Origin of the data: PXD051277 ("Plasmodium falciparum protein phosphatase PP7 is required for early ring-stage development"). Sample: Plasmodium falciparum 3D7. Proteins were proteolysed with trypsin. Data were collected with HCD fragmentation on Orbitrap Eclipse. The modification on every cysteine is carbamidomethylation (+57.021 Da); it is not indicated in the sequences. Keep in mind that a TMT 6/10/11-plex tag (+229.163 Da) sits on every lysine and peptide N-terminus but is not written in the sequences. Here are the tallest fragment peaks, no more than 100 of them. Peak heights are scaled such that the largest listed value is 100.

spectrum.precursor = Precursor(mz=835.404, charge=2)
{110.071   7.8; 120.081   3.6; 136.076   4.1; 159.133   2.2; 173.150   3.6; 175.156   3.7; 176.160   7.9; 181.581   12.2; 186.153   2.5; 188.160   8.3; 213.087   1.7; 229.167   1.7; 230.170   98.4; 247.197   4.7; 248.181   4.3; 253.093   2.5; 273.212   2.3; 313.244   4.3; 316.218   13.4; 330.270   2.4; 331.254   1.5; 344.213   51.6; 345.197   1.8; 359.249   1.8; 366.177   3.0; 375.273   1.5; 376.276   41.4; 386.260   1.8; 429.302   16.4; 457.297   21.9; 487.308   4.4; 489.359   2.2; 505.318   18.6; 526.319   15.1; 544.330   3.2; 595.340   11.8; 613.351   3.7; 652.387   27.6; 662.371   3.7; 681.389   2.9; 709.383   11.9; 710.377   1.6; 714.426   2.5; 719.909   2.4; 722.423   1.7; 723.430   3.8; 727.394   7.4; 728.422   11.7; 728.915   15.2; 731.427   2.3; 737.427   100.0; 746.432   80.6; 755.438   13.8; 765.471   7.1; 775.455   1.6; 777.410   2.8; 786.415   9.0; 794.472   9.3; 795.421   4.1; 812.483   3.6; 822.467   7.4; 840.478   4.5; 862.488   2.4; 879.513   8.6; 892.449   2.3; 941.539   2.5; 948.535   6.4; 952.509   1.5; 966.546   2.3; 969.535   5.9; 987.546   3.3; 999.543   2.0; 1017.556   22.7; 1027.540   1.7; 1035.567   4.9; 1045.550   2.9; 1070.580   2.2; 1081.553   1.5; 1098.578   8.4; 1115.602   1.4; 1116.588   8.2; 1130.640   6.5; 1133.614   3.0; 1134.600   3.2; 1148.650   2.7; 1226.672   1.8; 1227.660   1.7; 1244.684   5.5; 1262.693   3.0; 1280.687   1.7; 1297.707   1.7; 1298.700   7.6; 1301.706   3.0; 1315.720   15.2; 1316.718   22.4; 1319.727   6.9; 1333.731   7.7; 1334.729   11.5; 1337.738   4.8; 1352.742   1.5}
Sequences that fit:
* NLS[Phospho]S[Phospho]NIFEK [0.99]
Modifications: phosphorylation on S3 and phosphorylation on S4; Chemical formula: C62[13C]8H116N14[15N]2O26P2; Explained intensity: 37%; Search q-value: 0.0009; Source protein: DUF726-domain-containing protein (PF3D7_1205900, Q8I5Y6); Residues: 186-194; Species: Plasmodium falciparum
Assigned peaks: imm. F (120.081), tag ion (230.170), a1 (316.218), b1 (344.213), y1-NH3 (359.249), y1 (376.276), a2 (429.302), b2 (457.297), y2-H2O (487.308), y2 (505.318), b3-H3PO4 (526.319), y3 (652.387), y4 (765.471), prec-H3PO4^2 (786.415), y5-NH3 (862.488), y5 (879.513), y6-H3PO4 (948.535)